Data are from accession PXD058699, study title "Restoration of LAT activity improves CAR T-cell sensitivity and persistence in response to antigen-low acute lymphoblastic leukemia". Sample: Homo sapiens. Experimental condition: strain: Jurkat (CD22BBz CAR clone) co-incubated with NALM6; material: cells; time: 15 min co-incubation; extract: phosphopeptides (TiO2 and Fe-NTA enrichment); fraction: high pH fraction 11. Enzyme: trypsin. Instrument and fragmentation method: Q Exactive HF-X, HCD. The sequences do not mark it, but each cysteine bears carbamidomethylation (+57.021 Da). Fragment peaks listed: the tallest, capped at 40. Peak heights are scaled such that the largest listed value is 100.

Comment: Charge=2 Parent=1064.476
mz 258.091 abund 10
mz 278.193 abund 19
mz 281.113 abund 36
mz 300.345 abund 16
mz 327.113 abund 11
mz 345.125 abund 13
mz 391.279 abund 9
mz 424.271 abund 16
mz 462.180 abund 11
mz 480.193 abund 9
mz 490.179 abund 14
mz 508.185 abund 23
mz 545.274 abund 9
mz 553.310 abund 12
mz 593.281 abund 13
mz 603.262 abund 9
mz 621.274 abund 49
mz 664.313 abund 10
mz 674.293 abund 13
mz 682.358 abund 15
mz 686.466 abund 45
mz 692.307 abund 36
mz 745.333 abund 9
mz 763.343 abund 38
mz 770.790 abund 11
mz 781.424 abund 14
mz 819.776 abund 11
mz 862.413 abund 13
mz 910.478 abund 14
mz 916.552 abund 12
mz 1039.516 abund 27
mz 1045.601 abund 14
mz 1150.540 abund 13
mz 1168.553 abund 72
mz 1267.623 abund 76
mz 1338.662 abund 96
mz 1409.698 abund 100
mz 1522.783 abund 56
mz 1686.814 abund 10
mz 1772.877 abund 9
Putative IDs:
1. GS(ph)MSYLAAVEEEVEESSVK(+4) (prob. 0.70)
2. GSMS(ph)YLAAVEEEVEESSVK(+4) (prob. 0.30)
The site of the modification is ambiguous.
Taxon: Homo sapiens
Fragment ions (top candidate):
mz 258.091 abund 10 = b3-H3PO4
mz 278.193 abund 19 = n/a
mz 281.113 abund 36 = n/a
mz 300.345 abund 16 = n/a
mz 327.113 abund 11 = n/a
mz 345.125 abund 13 = b4-H3PO4
mz 391.279 abund 9 = n/a
mz 424.271 abund 16 = y4
mz 462.180 abund 11 = n/a
mz 480.193 abund 9 = n/a
mz 490.179 abund 14 = n/a
mz 508.185 abund 23 = b5-H3PO4
mz 545.274 abund 9 = n/a
mz 553.310 abund 12 = y5
mz 593.281 abund 13 = n/a
mz 603.262 abund 9 = n/a
mz 621.274 abund 49 = b6-H3PO4
mz 664.313 abund 10 = n/a
mz 674.293 abund 13 = n/a
mz 682.358 abund 15 = y6
mz 686.466 abund 45 = n/a
mz 692.307 abund 36 = b7-H3PO4
mz 745.333 abund 9 = n/a
mz 763.343 abund 38 = b8-H3PO4
mz 770.790 abund 11 = n/a
mz 781.424 abund 14 = y7
mz 819.776 abund 11 = n/a
mz 862.413 abund 13 = b9-H3PO4
mz 910.478 abund 14 = n/a
mz 916.552 abund 12 = n/a
mz 1039.516 abund 27 = y9
mz 1045.601 abund 14 = n/a
mz 1150.540 abund 13 = y10-H2O
mz 1168.553 abund 72 = y10
mz 1267.623 abund 76 = y11
mz 1338.662 abund 96 = y12
mz 1409.698 abund 100 = y13
mz 1522.783 abund 56 = y14
mz 1686.814 abund 10 = n/a
mz 1772.877 abund 9 = y16